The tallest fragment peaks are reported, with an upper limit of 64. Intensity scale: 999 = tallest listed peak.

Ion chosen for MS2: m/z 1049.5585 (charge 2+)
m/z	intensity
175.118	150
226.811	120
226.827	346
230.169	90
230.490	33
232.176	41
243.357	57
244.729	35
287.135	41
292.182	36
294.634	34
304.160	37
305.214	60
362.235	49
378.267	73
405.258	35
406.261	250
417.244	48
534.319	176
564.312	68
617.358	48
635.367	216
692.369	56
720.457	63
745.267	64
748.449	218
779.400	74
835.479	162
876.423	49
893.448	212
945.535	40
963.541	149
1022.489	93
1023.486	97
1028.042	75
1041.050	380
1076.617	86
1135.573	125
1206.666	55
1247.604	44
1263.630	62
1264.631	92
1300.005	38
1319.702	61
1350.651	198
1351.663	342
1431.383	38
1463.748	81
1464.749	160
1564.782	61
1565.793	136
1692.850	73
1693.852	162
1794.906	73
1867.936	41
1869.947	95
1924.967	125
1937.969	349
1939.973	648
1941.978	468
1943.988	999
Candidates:
1. (tmtpro)-TQTLSQLENSGAFIER, 99%
Mods: a TMTpro tag on the N-terminus
Monoisotopic mass: 2097.1027 Da
Explained intensity: 43%
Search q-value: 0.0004
Precursor neutral mass: 2097.102 Da
Order not shown by the fragments: none
Assignments: 175.12 y_1 | 287.14 y_2-NH3 | 304.16 y_2 | 305.21 cleaved tag | 378.27 a_1 | 406.26 b_1 | 417.24 y_3 | 534.32 b_2 | 564.31 y_4 | 617.36 b_3-H2O | 635.37 b_3 | 692.37 y_6 | 720.46 a_4 | 748.45 b_4 | 779.40 y_7 | 835.48 b_5 | 876.42 y_8-NH3 | 893.45 y_8 | 945.54 b_6-H2O | 963.54 b_6 | 1022.49 y_9 | 1023.49 y_9 13C | 1041.05 precursor-NH3++ | 1076.62 b_7 | 1135.57 y_10 | 1263.63 y_11 | 1264.63 y_11 13C | 1319.70 b_9 | 1350.65 y_12 | 1463.75 b_11 | 1564.78 y_14 | 1692.85 y_15

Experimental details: Cleavage enzyme: trypsin. The data come from Orbitrap Fusion Lumos.